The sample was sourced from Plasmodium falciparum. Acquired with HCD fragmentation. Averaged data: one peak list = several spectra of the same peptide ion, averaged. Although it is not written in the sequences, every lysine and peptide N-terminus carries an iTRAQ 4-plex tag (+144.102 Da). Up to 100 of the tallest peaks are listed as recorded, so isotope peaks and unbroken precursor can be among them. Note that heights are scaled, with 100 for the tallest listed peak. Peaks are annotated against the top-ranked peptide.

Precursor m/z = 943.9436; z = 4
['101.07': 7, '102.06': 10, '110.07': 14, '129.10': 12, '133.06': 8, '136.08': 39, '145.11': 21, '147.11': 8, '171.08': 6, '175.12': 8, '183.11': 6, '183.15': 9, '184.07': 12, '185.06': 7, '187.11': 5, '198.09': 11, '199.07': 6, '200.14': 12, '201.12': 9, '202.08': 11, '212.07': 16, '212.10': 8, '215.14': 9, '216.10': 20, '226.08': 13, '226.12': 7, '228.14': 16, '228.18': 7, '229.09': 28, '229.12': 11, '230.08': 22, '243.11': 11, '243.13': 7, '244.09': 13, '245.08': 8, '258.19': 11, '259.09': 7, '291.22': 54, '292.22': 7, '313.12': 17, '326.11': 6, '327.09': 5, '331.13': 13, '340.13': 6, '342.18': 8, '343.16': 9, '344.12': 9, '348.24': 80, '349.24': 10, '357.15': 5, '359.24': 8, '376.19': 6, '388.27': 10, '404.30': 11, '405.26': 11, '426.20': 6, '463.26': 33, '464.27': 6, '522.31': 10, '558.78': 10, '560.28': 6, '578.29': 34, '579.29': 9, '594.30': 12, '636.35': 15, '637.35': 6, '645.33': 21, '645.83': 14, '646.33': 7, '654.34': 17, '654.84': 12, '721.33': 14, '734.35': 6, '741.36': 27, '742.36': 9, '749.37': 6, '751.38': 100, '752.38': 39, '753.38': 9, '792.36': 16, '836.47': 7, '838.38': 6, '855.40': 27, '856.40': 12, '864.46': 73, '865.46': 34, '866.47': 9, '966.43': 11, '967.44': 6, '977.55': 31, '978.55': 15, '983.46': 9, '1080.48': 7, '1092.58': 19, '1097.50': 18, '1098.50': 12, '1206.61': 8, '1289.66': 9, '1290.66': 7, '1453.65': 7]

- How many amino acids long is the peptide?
  Length: 30 residues.

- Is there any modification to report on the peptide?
  The answer is no.

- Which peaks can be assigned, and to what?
  291.22 = y1 +K, 348.24 = y2 +G, 463.26 = y3 +D, 578.29 = y4 +D, 741.36 = y5 +Y, 855.40 = y6 +N, 983.46 = y7 +Q, 1097.50 = y8 +N, 1453.65 = y11 +NNQ, 258.19 = b1 +I, 359.24 = b2 +T, 522.31 = b3 +Y, 636.35 = b4 +N, 751.38 = b5 +D, 864.46 = b6 +L, 977.55 = b7 +I, 1092.58 = b8 +D, 1206.61 = b9 +N, 560.28 = y4-H2O, 838.38 = y6-NH3, 966.43 = y7-NH3, 1080.48 = y8-NH3, 734.35 = b5-NH3, 1289.66 = b10-H2O, 836.47 = a6, 198.09 = int NT-H2O, 200.14 = int NI-CO, 201.12 = int DL-CO, 202.08 = int ND-CO, 215.14 = int TI, 216.10 = int NT, 228.14 = int NI, 229.09 = int NN, 229.12 = int DL, 230.08 = int ND, 243.11 = int NQ, 313.12 = int DNT-H2O, 331.13 = int DNT, 342.18 = int NNI, 343.16 = int NDL, 344.12 = int NND, 357.15 = int NNQ, 101.07 = Imm-Q, 136.08 = Imm-Y, 145.11 = intact tag, 292.22 = y1 isotope, 349.24 = y2 isotope, 464.27 = y3 isotope, 579.29 = y4 isotope, 637.35 = b4 isotope, 742.36 = y5 isotope, 752.38 = b5 isotope, 753.38 = b5 2nd isotope, 856.40 = y6 isotope, 865.46 = b6 isotope, 866.47 = b6 2nd isotope, 967.44 = y7-NH3 isotope, 978.55 = b7 isotope, 1098.50 = y8 isotope, 1290.66 = b10-H2O isotope

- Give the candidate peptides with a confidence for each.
  - ITYNDLIDNTITNNNDNNINNQNQNYDDGK [very high, 99%]